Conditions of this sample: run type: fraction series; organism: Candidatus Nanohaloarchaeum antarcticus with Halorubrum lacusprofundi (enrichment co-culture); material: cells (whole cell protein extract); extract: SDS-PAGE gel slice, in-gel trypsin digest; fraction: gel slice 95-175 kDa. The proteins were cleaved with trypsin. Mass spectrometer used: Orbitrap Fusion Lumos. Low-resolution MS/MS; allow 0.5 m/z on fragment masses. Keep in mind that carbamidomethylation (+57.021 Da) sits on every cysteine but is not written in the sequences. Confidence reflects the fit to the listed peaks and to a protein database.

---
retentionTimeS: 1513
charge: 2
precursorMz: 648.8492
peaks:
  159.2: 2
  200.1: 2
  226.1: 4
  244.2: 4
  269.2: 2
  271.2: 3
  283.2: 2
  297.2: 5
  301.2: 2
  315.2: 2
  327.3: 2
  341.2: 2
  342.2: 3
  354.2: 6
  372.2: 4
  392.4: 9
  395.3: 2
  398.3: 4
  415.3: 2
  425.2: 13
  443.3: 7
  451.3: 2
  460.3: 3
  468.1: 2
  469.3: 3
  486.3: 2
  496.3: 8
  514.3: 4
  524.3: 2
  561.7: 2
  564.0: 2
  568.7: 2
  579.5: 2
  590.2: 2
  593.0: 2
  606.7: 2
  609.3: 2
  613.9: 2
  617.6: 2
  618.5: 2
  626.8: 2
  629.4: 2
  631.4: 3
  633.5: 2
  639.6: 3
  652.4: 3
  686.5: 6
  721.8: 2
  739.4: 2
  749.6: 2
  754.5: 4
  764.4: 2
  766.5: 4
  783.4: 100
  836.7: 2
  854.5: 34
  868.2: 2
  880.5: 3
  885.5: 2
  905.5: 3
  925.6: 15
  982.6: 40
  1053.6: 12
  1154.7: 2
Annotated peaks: {"226.1": "b3-H2O", "244.2": "b3", "271.2": "y2-NH3", "297.2": "b4-H2O", "315.2": "b4", "354.2": "b5-H2O", "392.4": "y7²⁺", "415.3": "a6", "425.2": "b6-H2O", "460.3": "y4", "486.3": "a7", "496.3": "b7-H2O", "514.3": "b7", "686.5": "y6", "766.5": "y7-NH3", "783.4": "y7", "854.5": "y8", "880.5": "a11", "925.6": "y9", "982.6": "y10", "1053.6": "y11", "1154.7": "y12"}
Assignment: AATAGAAPPEATIR (99%)
Modified residues: none
Calculated mass: 1295.6834 Da
Explained intensity: 74%
Bonds covered: 8 of 13
Measured neutral mass: 1295.684 Da
Stretches of unproven order: P9-E10, A11-R14